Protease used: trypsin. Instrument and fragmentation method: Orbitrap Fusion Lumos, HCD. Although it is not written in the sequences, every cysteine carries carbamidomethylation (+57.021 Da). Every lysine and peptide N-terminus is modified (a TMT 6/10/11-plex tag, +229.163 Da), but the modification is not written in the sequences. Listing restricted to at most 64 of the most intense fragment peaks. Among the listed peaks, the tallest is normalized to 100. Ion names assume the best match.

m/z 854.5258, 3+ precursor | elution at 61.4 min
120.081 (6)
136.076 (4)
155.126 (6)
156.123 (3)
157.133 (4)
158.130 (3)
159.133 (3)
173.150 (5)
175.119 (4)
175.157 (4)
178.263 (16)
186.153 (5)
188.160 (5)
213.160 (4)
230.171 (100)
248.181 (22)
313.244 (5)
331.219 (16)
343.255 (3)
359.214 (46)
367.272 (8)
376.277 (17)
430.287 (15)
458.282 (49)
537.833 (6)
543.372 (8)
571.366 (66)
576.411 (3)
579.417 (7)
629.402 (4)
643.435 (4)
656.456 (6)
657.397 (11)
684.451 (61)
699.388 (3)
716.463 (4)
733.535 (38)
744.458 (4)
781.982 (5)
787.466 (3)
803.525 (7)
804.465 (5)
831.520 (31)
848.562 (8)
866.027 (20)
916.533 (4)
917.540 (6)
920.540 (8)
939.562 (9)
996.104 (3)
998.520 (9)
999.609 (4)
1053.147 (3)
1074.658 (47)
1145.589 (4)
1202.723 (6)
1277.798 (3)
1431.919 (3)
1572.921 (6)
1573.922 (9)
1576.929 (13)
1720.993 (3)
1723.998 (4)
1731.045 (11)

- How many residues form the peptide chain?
  Its length is 14 residues.

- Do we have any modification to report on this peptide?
  No, there is none to report.

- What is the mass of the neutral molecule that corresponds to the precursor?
  The expression (m/z − 1.00728) × 3 evaluates to 2560.556 Da.

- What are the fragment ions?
  immonium F	120.081
VL internal	213.160
whole tag	230.171
a1	331.219
b1	359.214
y2(2+)	367.272
y1	376.277
a2	430.287
b2	458.282
y5(2+)	537.833
a3	543.372
b3	571.366
a4	656.456
PAMK internal	657.397
b4	684.451
KPED internal	699.388
y6(2+)	716.463
y2	733.535
b9(2+)	744.458
y7(2+)	781.982
a5	803.525
b5	831.520
y3	848.562
y9(2+)	866.027
y10(2+)	939.562
y11(2+)	996.104
b7	999.609
y5	1074.658
y6	1431.919
y9	1731.045

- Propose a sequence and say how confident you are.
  {"EVLLFPAMKPEDKK": "firm"}

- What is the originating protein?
  Lysine--tRNA ligase (KARS1, P37879), residues 566 to 579.

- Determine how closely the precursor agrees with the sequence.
  The computed m/z is 854.5231; the error is therefore +3.2 ppm.

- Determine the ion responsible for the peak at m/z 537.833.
  The peak at m/z 537.833 is the ion y5(2+), which here means the last 5 residues (PEDKK), charge 2+.

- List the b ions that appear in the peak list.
  b1, b2, b3, b4, b5, b7 and b9.